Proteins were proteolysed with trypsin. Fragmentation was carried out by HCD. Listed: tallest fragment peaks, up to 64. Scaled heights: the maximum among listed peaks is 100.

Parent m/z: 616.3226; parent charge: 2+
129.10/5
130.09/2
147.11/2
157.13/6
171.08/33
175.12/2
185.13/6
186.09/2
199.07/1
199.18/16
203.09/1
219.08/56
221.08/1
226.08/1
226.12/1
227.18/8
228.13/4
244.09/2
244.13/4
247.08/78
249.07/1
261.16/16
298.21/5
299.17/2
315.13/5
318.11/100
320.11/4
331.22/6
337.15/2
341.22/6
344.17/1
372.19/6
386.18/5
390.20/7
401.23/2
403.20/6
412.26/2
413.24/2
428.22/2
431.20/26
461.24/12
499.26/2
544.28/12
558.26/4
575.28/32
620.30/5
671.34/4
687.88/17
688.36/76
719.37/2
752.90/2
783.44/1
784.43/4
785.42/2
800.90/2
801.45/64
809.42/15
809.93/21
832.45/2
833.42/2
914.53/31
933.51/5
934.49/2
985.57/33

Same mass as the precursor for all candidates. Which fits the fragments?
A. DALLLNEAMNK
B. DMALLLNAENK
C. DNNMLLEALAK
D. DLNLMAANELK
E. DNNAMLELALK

It's B: DMALLLNAENK.

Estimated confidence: high, 99%
Annotated peaks: 129.10 y1-H2O, 130.09 y1-NH3, 147.11 y1, 157.13 int. AL-CO, 185.13 int. AL, 186.09 int. NA, 199.18 int. LL-CO, 203.09 int. MA, 219.08 a2, 226.08 int. EN-H2O, 227.18 int. LL, 228.13 int. LN, 244.09 int. EN, 244.13 y2-NH3, 247.08 b2, 261.16 y2, 298.21 int. ALL, 299.17 int. LNA, 315.13 int. NAE, 318.11 b3, 341.22 int. LLN, 372.19 y3-H2O, 390.20 y3, 401.23 y7²⁺, 403.20 a4, 412.26 int. LLNA, 428.22 int. LNAE, 431.20 b4, 461.24 y4, 544.28 b5, 558.26 y5-NH3, 575.28 y5, 671.34 y6-NH3, 688.36 y6, 783.44 y7-H2O, 784.43 y7-NH3, 801.45 y7, 914.53 y8, 985.57 y9